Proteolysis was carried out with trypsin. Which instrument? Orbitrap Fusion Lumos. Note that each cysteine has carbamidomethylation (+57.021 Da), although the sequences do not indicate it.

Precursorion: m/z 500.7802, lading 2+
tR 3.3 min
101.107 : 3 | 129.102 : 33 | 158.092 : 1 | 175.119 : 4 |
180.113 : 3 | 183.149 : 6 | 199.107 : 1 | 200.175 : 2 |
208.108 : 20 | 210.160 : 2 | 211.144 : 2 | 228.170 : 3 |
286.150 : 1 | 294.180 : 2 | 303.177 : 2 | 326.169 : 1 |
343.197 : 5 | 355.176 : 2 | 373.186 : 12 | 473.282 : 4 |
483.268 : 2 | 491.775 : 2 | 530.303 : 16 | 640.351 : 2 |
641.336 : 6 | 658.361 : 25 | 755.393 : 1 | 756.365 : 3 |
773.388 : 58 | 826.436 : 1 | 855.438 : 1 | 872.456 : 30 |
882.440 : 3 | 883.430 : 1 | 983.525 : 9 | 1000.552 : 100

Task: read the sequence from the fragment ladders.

Converting the precursor at m/z 500.7802 (2+) to neutral mass gives 999.546 Da.

Here is the y series, read from the C-terminus and starting from water plus a proton (19.018):
y1 175.119: +156.101 = R
y(n) 303.177: +128.058 = tentatively Q, or A + G, order unknown
y(n) 473.282: +170.105 = tentatively A + V, or G + L/I, order unknown
y(n) 530.303: +57.021 = G
y(n) 658.361: +128.058 = Q
y(n) 773.388: +115.027 = D
y(n) 872.456: +99.068 = V
Last y ion to whole peptide (MH+): 128.10 = K

b series, read from the N-terminus, beginning at a proton (1.007):
b2 228.170: +227.163 = tentatively K + V, order unknown
b3 343.197: +115.027 = D
b(n) 826.436: +483.239 = a gap that this step does not resolve
Gap from the last b ion to MH+ - H2O: 156.11 = R

Combined: KVDQG(170.105 Da)(128.058 Da)R. These steps give only the mass of each gap.

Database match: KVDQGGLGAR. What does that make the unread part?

170.105 Da is GL, whose residues add up to 170.106.
128.058 Da is GA, whose residues add up to 128.059.
Total: 999.546 Da calculated, 999.546 Da from the precursor.

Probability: 0.99
Fragment ions:
- a_1, 101.107
- y_1-NH3, 158.092
- y_1, 175.119
- a_2, 200.175
- b_2-H2O, 210.160
- b_2-NH3, 211.144
- b_2, 228.170
- y_3-NH3, 286.150
- y_3, 303.177
- b_3-NH3, 326.169
- b_3, 343.197
- y_5, 473.282
- p-H2O++, 491.775
- y_6, 530.303
- y_7-NH3, 641.336
- y_7, 658.361
- y_8-NH3, 756.365
- y_8, 773.388
- b_9, 826.436
- y_9, 872.456
- p, 1000.552